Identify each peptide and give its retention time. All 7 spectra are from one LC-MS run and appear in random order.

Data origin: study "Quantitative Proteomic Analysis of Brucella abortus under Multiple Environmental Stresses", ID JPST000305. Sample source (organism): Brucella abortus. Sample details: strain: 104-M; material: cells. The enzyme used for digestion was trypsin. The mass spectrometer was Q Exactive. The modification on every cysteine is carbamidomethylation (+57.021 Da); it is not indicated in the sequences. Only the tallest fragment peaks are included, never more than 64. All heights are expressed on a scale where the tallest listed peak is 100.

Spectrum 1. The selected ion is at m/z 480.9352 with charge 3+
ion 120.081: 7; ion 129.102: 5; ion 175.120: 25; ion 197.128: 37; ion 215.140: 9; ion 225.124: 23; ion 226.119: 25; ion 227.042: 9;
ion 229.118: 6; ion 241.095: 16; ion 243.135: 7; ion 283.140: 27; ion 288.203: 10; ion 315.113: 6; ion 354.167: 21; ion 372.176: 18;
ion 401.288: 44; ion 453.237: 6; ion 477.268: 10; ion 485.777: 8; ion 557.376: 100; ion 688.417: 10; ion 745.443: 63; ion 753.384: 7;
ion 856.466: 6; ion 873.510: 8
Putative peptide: ELEVPQGMGVILR, probability 99%
Assignments:
ion 120.081: 7 = n/a; ion 129.102: 5 = n/a; ion 175.120: 25 = y1; ion 197.128: 37 = int. VP; ion 215.140: 9 = a2; ion 225.124: 23 = b2-H2O; ion 226.119: 25 = int. PQ; ion 227.042: 9 = n/a;
ion 229.118: 6 = int. EV; ion 241.095: 16 = n/a; ion 243.135: 7 = b2; ion 283.140: 27 = int. PQG; ion 288.203: 10 = y2; ion 315.113: 6 = n/a; ion 354.167: 21 = b3-H2O; ion 372.176: 18 = b3;
ion 401.288: 44 = y3; ion 453.237: 6 = b4-H2O; ion 477.268: 10 = y9-NH3++; ion 485.777: 8 = y9++; ion 557.376: 100 = y5; ion 688.417: 10 = y6; ion 745.443: 63 = y7; ion 753.384: 7 = b7;
ion 856.466: 6 = y8-NH3; ion 873.510: 8 = y8
Elution time: 62.6 minutes

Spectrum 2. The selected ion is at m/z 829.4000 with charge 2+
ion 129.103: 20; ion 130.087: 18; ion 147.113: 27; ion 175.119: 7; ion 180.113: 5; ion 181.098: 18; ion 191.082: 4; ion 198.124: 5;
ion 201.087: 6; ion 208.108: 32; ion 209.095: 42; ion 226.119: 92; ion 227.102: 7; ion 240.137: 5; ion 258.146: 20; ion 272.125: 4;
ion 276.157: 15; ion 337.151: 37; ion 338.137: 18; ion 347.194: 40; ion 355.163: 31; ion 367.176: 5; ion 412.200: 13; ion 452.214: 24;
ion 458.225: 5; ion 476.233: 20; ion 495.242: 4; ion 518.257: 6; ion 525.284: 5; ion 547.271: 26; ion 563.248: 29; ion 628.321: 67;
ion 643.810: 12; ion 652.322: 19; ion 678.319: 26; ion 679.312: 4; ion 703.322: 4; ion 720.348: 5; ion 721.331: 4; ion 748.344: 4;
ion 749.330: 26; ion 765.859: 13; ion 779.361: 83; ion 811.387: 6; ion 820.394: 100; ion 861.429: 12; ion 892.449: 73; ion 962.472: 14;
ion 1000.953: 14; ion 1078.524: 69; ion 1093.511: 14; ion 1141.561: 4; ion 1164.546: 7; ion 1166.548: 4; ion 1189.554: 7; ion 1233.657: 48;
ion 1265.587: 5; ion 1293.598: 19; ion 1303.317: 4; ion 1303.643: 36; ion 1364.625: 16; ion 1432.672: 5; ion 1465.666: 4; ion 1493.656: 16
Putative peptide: QPEPQWLTMAEAEK, probability 99%
Assignments:
ion 129.103: 20 = y1-H2O; ion 130.087: 18 = y1-NH3; ion 147.113: 27 = y1; ion 175.119: 7 = n/a; ion 180.113: 5 = n/a; ion 181.098: 18 = n/a; ion 191.082: 4 = n/a; ion 198.124: 5 = a2;
ion 201.087: 6 = int. AE; ion 208.108: 32 = b2-H2O; ion 209.095: 42 = b2-NH3; ion 226.119: 92 = b2; ion 227.102: 7 = int. PE; ion 240.137: 5 = n/a; ion 258.146: 20 = y2-H2O; ion 272.125: 4 = int. AEA;
ion 276.157: 15 = y2; ion 337.151: 37 = b3-H2O; ion 338.137: 18 = b3-NH3; ion 347.194: 40 = y3; ion 355.163: 31 = b3; ion 367.176: 5 = n/a; ion 412.200: 13 = int. PQW; ion 452.214: 24 = b4;
ion 458.225: 5 = y4-H2O; ion 476.233: 20 = y4; ion 495.242: 4 = n/a; ion 518.257: 6 = n/a; ion 525.284: 5 = int. PQWL; ion 547.271: 26 = y5; ion 563.248: 29 = b5-NH3; ion 628.321: 67 = n/a;
ion 643.810: 12 = y11-NH3++; ion 652.322: 19 = y11++; ion 678.319: 26 = y6; ion 679.312: 4 = n/a; ion 703.322: 4 = n/a; ion 720.348: 5 = n/a; ion 721.331: 4 = n/a; ion 748.344: 4 = b6-H2O;
ion 749.330: 26 = b6-NH3; ion 765.859: 13 = n/a; ion 779.361: 83 = y7; ion 811.387: 6 = n/a; ion 820.394: 100 = prec-H2O++; ion 861.429: 12 = b7-H2O; ion 892.449: 73 = y8; ion 962.472: 14 = b8-H2O;
ion 1000.953: 14 = n/a; ion 1078.524: 69 = y9; ion 1093.511: 14 = b9-H2O; ion 1141.561: 4 = n/a; ion 1164.546: 7 = b10-H2O; ion 1166.548: 4 = n/a; ion 1189.554: 7 = y10-NH3; ion 1233.657: 48 = n/a;
ion 1265.587: 5 = n/a; ion 1293.598: 19 = b11-H2O; ion 1303.317: 4 = n/a; ion 1303.643: 36 = y11; ion 1364.625: 16 = b12-H2O; ion 1432.672: 5 = y12; ion 1465.666: 4 = n/a; ion 1493.656: 16 = b13-H2O
Elution time: 57.5 minutes

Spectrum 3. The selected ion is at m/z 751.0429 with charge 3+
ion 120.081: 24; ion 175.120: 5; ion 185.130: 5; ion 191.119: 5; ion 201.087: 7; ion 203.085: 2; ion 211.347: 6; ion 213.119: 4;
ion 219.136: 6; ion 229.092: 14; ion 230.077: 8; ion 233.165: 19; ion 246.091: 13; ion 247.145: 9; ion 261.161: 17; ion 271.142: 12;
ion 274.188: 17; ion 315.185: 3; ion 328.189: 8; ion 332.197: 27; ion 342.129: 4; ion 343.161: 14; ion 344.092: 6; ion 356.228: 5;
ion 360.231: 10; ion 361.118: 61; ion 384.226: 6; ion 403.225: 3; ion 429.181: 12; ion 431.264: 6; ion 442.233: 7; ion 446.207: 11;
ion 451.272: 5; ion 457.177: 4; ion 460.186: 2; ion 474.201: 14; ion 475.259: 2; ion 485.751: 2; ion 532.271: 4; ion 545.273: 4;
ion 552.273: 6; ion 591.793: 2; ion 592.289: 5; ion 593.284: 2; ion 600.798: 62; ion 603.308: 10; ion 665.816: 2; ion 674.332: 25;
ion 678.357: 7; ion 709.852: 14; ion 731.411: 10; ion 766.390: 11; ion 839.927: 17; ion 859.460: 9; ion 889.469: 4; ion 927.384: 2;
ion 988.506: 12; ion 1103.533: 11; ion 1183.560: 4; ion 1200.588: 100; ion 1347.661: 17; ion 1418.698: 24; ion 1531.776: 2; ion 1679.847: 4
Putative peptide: MNDLVFIAFPDEQKAEEVR, probability 99%
Assignments:
ion 120.081: 24 = Imm-F; ion 175.120: 5 = y1; ion 185.130: 5 = int. IA; ion 191.119: 5 = n/a; ion 201.087: 7 = int. AE; ion 203.085: 2 = n/a; ion 211.347: 6 = n/a; ion 213.119: 4 = n/a;
ion 219.136: 6 = n/a; ion 229.092: 14 = n/a; ion 230.077: 8 = int. ND; ion 233.165: 19 = int. FI-CO; ion 246.091: 13 = b2; ion 247.145: 9 = int. VF; ion 261.161: 17 = int. FI; ion 271.142: 12 = n/a;
ion 274.188: 17 = y2; ion 315.185: 3 = n/a; ion 328.189: 8 = int. DLV; ion 332.197: 27 = int. FIA; ion 342.129: 4 = int. PDE; ion 343.161: 14 = int. NDL; ion 344.092: 6 = b3-NH3; ion 356.228: 5 = n/a;
ion 360.231: 10 = int. LVF; ion 361.118: 61 = b3; ion 384.226: 6 = n/a; ion 403.225: 3 = y3; ion 429.181: 12 = n/a; ion 431.264: 6 = int. VFIA; ion 442.233: 7 = int. NDLV; ion 446.207: 11 = a4;
ion 451.272: 5 = n/a; ion 457.177: 4 = b4-NH3; ion 460.186: 2 = n/a; ion 474.201: 14 = b4; ion 475.259: 2 = int. DLVF; ion 485.751: 2 = y8-H2O++; ion 532.271: 4 = y4; ion 545.273: 4 = n/a;
ion 552.273: 6 = y9++; ion 591.793: 2 = y10-H2O++; ion 592.289: 5 = y10-NH3++; ion 593.284: 2 = n/a; ion 600.798: 62 = y10++; ion 603.308: 10 = y5; ion 665.816: 2 = y11-NH3++; ion 674.332: 25 = y11++;
ion 678.357: 7 = n/a; ion 709.852: 14 = y12++; ion 731.411: 10 = y6; ion 766.390: 11 = y13++; ion 839.927: 17 = y14++; ion 859.460: 9 = y7; ion 889.469: 4 = y15++; ion 927.384: 2 = n/a;
ion 988.506: 12 = y8; ion 1103.533: 11 = y9; ion 1183.560: 4 = y10-NH3; ion 1200.588: 100 = y10; ion 1347.661: 17 = y11; ion 1418.698: 24 = y12; ion 1531.776: 2 = y13; ion 1679.847: 4 = n/a
Elution time: 65.7 minutes

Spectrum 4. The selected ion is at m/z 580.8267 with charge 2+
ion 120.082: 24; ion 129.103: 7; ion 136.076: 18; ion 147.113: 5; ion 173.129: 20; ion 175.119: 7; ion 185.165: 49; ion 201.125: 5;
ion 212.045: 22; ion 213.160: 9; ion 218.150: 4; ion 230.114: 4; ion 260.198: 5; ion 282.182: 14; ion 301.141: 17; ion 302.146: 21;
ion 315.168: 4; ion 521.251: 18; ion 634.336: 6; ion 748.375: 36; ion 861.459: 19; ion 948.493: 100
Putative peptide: VISINLMAGSR, probability 99%
Assignments:
ion 120.082: 24 = n/a; ion 129.103: 7 = n/a; ion 136.076: 18 = n/a; ion 147.113: 5 = n/a; ion 173.129: 20 = int. IS-CO; ion 175.119: 7 = y1; ion 185.165: 49 = a2; ion 201.125: 5 = int. IS;
ion 212.045: 22 = n/a; ion 213.160: 9 = b2; ion 218.150: 4 = n/a; ion 230.114: 4 = n/a; ion 260.198: 5 = n/a; ion 282.182: 14 = b3-H2O; ion 301.141: 17 = n/a; ion 302.146: 21 = y3-NH3;
ion 315.168: 4 = int. SIN; ion 521.251: 18 = y5; ion 634.336: 6 = y6; ion 748.375: 36 = y7; ion 861.459: 19 = y8; ion 948.493: 100 = y9
Elution time: 53.3 minutes

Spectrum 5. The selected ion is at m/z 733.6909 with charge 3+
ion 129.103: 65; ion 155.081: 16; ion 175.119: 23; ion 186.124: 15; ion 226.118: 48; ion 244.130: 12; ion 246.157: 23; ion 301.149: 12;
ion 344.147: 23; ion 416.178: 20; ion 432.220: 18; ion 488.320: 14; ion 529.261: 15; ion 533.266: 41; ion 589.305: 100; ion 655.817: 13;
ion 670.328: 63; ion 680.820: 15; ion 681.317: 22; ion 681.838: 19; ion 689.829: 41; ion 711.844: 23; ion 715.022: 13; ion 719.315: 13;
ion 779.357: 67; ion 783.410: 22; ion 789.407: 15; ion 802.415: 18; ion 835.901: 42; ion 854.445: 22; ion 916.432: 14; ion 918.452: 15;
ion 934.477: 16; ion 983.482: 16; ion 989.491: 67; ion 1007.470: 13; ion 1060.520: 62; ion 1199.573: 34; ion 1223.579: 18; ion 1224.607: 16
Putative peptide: GKDDIITEQSEEALHTGEAR, probability 99%
Assignments:
ion 129.103: 65 = n/a; ion 155.081: 16 = n/a; ion 175.119: 23 = y1; ion 186.124: 15 = b2; ion 226.118: 48 = n/a; ion 244.130: 12 = n/a; ion 246.157: 23 = y2; ion 301.149: 12 = b3;
ion 344.147: 23 = int. DDI; ion 416.178: 20 = b4; ion 432.220: 18 = y4; ion 488.320: 14 = n/a; ion 529.261: 15 = b5; ion 533.266: 41 = y5; ion 589.305: 100 = n/a; ion 655.817: 13 = n/a;
ion 670.328: 63 = y6; ion 680.820: 15 = n/a; ion 681.317: 22 = n/a; ion 681.838: 19 = n/a; ion 689.829: 41 = n/a; ion 711.844: 23 = n/a; ion 715.022: 13 = n/a; ion 719.315: 13 = n/a;
ion 779.357: 67 = y14++; ion 783.410: 22 = y7; ion 789.407: 15 = n/a; ion 802.415: 18 = n/a; ion 835.901: 42 = y15++; ion 854.445: 22 = y8; ion 916.432: 14 = n/a; ion 918.452: 15 = n/a;
ion 934.477: 16 = n/a; ion 983.482: 16 = y9; ion 989.491: 67 = n/a; ion 1007.470: 13 = y18++; ion 1060.520: 62 = n/a; ion 1199.573: 34 = y11; ion 1223.579: 18 = n/a; ion 1224.607: 16 = n/a
Elution time: 40.4 minutes

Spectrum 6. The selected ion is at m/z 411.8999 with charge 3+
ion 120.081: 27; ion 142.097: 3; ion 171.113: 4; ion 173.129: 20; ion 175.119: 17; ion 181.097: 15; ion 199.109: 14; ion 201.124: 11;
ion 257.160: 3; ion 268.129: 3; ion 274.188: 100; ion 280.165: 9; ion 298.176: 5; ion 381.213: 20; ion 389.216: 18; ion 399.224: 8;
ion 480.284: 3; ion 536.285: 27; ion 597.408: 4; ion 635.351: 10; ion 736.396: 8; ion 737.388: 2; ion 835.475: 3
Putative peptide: LSPTVTVFDVR, probability 99%
Assignments:
ion 120.081: 27 = Imm-F; ion 142.097: 3 = n/a; ion 171.113: 4 = int. PT-CO; ion 173.129: 20 = a2; ion 175.119: 17 = y1; ion 181.097: 15 = int. PT-H2O; ion 199.109: 14 = int. PT; ion 201.124: 11 = b2;
ion 257.160: 3 = y2-NH3; ion 268.129: 3 = n/a; ion 274.188: 100 = y2; ion 280.165: 9 = b3-H2O; ion 298.176: 5 = b3; ion 381.213: 20 = b4-H2O; ion 389.216: 18 = y3; ion 399.224: 8 = b4;
ion 480.284: 3 = b5-H2O; ion 536.285: 27 = y4; ion 597.408: 4 = n/a; ion 635.351: 10 = y5; ion 736.396: 8 = y6; ion 737.388: 2 = n/a; ion 835.475: 3 = y7
Elution time: 55.3 minutes

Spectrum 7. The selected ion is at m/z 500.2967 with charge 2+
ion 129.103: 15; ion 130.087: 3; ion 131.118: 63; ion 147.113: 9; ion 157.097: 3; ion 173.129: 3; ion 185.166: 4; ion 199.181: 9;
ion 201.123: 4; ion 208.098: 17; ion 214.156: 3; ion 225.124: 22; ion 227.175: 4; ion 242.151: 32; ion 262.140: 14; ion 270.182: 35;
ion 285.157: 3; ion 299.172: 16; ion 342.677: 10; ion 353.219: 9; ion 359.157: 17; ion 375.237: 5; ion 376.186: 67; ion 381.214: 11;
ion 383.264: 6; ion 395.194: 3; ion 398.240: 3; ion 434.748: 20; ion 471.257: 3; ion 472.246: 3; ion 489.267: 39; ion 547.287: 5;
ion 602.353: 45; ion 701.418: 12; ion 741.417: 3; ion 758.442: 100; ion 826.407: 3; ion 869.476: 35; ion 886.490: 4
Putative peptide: LQGVLINDK, probability 99%
Assignments:
ion 129.103: 15 = y1-H2O; ion 130.087: 3 = y1-NH3; ion 131.118: 63 = n/a; ion 147.113: 9 = y1; ion 157.097: 3 = int. GV; ion 173.129: 3 = n/a; ion 185.166: 4 = n/a; ion 199.181: 9 = int. LI-CO;
ion 201.123: 4 = n/a; ion 208.098: 17 = n/a; ion 214.156: 3 = a2; ion 225.124: 22 = b2-NH3; ion 227.175: 4 = int. LI; ion 242.151: 32 = b2; ion 262.140: 14 = y2; ion 270.182: 35 = int. GVL;
ion 285.157: 3 = int. QGV; ion 299.172: 16 = b3; ion 342.677: 10 = n/a; ion 353.219: 9 = n/a; ion 359.157: 17 = y3-NH3; ion 375.237: 5 = n/a; ion 376.186: 67 = y3; ion 381.214: 11 = b4-NH3;
ion 383.264: 6 = int. GVLI; ion 395.194: 3 = n/a; ion 398.240: 3 = b4; ion 434.748: 20 = y8-H2O++; ion 471.257: 3 = y4-H2O; ion 472.246: 3 = y4-NH3; ion 489.267: 39 = y4; ion 547.287: 5 = n/a;
ion 602.353: 45 = y5; ion 701.418: 12 = y6; ion 741.417: 3 = y7-NH3; ion 758.442: 100 = y7; ion 826.407: 3 = n/a; ion 869.476: 35 = y8-NH3; ion 886.490: 4 = y8
Elution time: 36.5 minutes